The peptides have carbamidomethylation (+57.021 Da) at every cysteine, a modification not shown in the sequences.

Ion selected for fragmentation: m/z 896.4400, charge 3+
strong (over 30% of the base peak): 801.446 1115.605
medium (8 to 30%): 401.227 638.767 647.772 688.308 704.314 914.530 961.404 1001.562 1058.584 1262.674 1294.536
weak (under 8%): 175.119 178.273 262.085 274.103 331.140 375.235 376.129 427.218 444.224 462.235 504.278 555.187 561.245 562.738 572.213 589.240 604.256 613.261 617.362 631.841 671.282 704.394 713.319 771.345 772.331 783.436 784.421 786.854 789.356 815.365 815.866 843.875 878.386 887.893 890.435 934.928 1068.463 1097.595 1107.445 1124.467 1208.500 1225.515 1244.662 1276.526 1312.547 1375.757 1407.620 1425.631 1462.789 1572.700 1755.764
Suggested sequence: M(+15.99)NNGGVVTGDYTSLFGGSIPSIESIR
How sure: very strong, 99%
Modified residues: oxidation on M1
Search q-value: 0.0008
From protein: Topoisomerase 1-associated factor 1 (TOF1, P53840)
Precursor neutral mass: 2686.298 Da
Identified fragments: y(7) at 801.45, y(11) at 1115.61, y(12) at 1262.67, y(10) at 1058.58, b(10) at 961.40, b(13)-H2O at 1294.54, y(9) at 1001.56, y(8) at 914.53, y(7)²⁺ at 401.23, b(7) at 688.31, b(14) at 1425.63, b(7)-NH3 at 671.28, b(6) at 589.24, b(8) at 789.36, b(13) at 1312.55, y(3) at 375.24, y(4) at 504.28, b(11) at 1124.47, b(18)-H2O at 1755.76, b(12) at 1225.52, b(14)-H2O at 1407.62, y(6) at 704.39, b(6)-NH3 at 572.21, y(11)-H2O at 1097.60, y(1) at 175.12, y(12)²⁺ at 631.84, y(13) at 1375.76, b(2) at 262.09, y(14) at 1462.79, y(12)-H2O at 1244.66, b(3) at 376.13, int TGD at 274.10, a(6) at 561.25, b(8)-H2O at 771.35, b(8)-NH3 at 772.33, y(5) at 617.36, int PSIE at 427.22, prec-H2O³⁺ at 890.44, y(7)-H2O at 783.44, b(11)-NH3 at 1107.45, b(15) at 1572.70, y(7)-NH3 at 784.42

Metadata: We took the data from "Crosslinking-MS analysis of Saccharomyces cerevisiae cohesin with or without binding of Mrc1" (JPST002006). Source organism: Saccharomyces cerevisiae. Conditions of this sample: material: purified proteins (cohesin, Tof1-Csm3, Chl1); treatment: with Mrc1; extract: size exclusion chromatography crosslink enrichment; fraction: SEC fraction 7. Proteolysis: trypsin. The peptides were measured on Orbitrap Fusion Lumos.